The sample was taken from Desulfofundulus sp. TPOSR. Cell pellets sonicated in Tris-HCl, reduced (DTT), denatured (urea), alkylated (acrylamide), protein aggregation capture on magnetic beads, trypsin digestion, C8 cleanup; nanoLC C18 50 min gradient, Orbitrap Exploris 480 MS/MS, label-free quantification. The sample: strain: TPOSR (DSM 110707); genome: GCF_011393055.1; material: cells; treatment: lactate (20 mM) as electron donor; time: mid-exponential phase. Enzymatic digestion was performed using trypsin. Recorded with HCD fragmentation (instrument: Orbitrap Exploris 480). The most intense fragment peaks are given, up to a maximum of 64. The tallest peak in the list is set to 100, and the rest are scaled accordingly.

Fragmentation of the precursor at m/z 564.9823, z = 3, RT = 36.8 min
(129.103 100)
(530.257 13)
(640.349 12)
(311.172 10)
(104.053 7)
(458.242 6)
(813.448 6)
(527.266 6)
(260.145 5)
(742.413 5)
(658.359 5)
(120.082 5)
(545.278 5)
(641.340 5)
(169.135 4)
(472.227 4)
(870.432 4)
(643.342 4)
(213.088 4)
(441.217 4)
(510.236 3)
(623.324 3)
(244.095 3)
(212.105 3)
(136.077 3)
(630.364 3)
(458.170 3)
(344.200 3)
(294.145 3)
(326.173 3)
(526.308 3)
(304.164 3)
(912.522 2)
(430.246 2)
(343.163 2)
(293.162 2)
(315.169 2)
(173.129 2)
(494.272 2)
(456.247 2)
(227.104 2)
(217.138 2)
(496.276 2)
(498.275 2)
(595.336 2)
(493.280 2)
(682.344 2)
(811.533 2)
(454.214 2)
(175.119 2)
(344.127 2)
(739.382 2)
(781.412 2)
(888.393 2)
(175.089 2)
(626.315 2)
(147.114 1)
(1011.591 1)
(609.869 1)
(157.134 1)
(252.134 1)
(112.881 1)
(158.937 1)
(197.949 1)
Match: AGDVIPEVVAVIPEER
Assignment confidence: 99%
Mods: none; Calculated mass: 1691.9094 Da; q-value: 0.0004; Neutral mass: 1691.925 Da; Order taken from the database: A1-D3, P6-E7, P13-E14
What each peak is:
- 175.119: y1+
- 244.095: b3+
- 304.164: y2+
- 315.169: a4+
- 343.163: b4+
- 456.247: b5+
- 530.257: y4+
- 626.315: y5-NH3+
- 643.342: y5+
- 682.344: b7+
- 742.413: y6+
- 781.412: b8+
- 813.448: y7+
- 912.522: y8+
- 1011.591: y9+